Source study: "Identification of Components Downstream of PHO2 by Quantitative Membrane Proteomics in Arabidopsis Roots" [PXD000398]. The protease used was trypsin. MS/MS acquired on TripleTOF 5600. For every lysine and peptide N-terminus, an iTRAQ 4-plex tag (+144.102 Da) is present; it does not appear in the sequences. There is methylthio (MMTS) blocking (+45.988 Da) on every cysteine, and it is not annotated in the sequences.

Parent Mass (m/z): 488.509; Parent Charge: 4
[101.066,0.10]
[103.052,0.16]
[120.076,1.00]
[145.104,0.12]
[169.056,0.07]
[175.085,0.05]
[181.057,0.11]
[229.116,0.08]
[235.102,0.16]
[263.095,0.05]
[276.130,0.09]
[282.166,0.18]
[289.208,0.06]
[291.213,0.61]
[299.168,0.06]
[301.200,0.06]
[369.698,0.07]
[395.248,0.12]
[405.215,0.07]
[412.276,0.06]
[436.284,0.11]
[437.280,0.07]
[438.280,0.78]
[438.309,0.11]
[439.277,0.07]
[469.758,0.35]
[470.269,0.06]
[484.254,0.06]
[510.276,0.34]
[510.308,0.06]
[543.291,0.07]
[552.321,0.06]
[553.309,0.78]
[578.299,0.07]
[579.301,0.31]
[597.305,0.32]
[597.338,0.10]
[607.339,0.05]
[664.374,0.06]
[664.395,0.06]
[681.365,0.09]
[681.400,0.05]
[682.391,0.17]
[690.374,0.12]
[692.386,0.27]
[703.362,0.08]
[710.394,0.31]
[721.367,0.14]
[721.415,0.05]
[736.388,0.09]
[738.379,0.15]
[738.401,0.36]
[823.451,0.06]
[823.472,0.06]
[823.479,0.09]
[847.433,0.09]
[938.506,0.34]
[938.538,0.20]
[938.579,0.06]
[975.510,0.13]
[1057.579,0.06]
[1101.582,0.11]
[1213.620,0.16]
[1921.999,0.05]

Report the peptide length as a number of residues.
The peptide has 14 residues.

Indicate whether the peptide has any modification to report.
No modifications to list.

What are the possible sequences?
HLDSILDFQGQDFK
Confidence: very high

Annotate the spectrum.
- int. LD, 229.12
- b1, 282.17
- y1, 291.21
- y5²⁺, 369.70
- b2, 395.25
- y2, 438.28
- b7²⁺, 469.76
- parent-NH3⁴⁺, 484.25
- b3, 510.28
- b8²⁺, 543.29
- y3, 553.31
- b4-H2O, 579.30
- b4, 597.31
- y4, 681.37
- b5-H2O, 692.39
- b5, 710.39
- y11²⁺, 721.37
- y5, 738.40
- b6, 823.48
- b7, 938.51
- b9, 1213.62

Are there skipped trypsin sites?
No, none.

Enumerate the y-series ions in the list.
y1, y2, y3, y4, y5 and y11.

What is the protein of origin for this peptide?
Cytochrome P450 71A19 (CYP71A19, Q9T0K0), residues 409 to 422 (other genes whose proteins hold it: 4).

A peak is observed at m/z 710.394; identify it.
Ion: b5. m/z: 710.394. Corresponds to the first 5 residues (HLDSI), charge 1+.